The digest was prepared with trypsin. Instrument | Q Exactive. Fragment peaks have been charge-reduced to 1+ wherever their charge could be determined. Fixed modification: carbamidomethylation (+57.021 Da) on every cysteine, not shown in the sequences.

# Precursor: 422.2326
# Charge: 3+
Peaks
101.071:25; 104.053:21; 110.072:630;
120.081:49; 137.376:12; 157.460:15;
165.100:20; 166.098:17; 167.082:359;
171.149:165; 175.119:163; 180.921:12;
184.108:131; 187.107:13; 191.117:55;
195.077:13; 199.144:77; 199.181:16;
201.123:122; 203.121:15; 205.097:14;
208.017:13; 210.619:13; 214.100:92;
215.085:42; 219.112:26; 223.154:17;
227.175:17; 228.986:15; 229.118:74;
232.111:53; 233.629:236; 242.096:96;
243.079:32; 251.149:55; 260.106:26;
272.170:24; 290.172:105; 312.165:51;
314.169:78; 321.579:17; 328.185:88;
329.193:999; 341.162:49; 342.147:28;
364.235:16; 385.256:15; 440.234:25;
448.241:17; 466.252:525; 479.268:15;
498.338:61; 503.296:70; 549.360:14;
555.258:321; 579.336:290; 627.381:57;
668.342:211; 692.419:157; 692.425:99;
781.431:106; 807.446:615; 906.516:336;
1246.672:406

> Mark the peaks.
101.071: a1 | 104.053: imm. M | 110.072: imm. H | 165.100: y3²⁺ | 171.149: VV-CO internal | 175.119: y1 | 199.144: VV internal | 199.181: IL-CO internal | 201.123: DI-CO internal | 223.154: LH-CO internal | 227.175: IL internal | 229.118: DI internal | 232.111: a2 | 233.629: y4²⁺ | 242.096: b2-H2O | 243.079: b2-NH3 | 251.149: LH internal | 260.106: b2 | 290.172: y5²⁺ | 312.165: y3-NH3 | 314.169: VVD internal | 328.185: VDI internal | 329.193: y3 | 341.162: b3-H2O | 342.147: b3-NH3 | 364.235: ILH internal | 440.234: b4-H2O | 448.241: y4-H2O | 466.252: y4 | 503.296: y9²⁺ | 555.258: b5-H2O | 579.336: y5 | 668.342: b6-H2O | 692.419: y6 | 781.431: b7-H2O | 807.446: y7 | 906.516: y8

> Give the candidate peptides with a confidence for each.
QMVVDILHPGR [confident]